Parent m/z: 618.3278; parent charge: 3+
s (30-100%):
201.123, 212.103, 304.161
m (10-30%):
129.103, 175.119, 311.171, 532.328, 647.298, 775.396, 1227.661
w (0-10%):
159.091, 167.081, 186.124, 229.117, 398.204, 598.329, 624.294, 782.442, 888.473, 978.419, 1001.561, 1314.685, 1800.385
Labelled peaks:
- y1, 175.119
- y2, 304.161
- y5, 647.298
- y6, 775.396
- y7, 888.473
- y8, 1001.561
- y10, 1227.661
- y11, 1314.685
- b2, 229.117
- a2, 201.123
- internal PN, 212.103
- internal PNV, 311.171
- internal PNVS, 398.204
- internal PNVSPE, 624.294
Match: DLPNVSPELLKDLDER [confident]
Calculated monoisotopic mass: 1851.9578 Da | Cleavages seen: 9 of 15 | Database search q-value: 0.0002 | Measured neutral mass: 1851.962 Da

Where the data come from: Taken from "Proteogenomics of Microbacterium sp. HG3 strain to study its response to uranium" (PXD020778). The origin of the sample is Microbacterium sp. Cleavage enzyme: trypsin. Acquired on Q Exactive HF.